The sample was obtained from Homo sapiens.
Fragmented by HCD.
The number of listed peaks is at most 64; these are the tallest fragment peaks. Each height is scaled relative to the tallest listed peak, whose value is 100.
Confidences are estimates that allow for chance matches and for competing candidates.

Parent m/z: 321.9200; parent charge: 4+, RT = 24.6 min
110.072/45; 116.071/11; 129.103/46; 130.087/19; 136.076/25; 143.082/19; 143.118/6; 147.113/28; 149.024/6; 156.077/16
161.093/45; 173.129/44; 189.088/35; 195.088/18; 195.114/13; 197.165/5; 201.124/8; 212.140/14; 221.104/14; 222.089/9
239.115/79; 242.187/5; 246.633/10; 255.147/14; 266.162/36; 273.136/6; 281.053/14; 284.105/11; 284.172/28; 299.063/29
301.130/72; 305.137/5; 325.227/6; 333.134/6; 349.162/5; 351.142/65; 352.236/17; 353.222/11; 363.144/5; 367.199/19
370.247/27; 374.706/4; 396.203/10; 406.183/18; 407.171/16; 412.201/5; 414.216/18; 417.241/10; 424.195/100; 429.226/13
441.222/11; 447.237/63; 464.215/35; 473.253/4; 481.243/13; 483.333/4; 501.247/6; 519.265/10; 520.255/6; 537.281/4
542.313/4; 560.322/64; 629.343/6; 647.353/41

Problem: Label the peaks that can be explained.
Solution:
b(4) 424.20
b(2) 239.12
int. YH 301.13
y(4) 560.32
y(3) 447.24
y(1)-H2O 129.10
int. TS-CO 161.09
Imm-H 110.07
int. SL-CO 173.13
y(5) 647.35
y(2)-H2O 266.16
int. TS 189.09
y(2) 284.17
y(1) 147.11
Imm-Y 136.08
y(1)-NH3 130.09
b(4)-H2O 406.18
int. LYH 414.22
b(4)-NH3 407.17
b(2)-H2O 221.10
y(3)-H2O 429.23
b(5)-H2O 519.27
a(4) 396.20
int. SL 201.12
b(5)-NH3 520.26
int. SLYH 501.25
y(5)-H2O 629.34
int. YH-CO 273.14
b(3)-H2O 349.16
y(6)++ 374.71
b(5) 537.28
y(4)-H2O 542.31

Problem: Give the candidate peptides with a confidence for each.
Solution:
1) THQGITSLYHK (prob. 90%)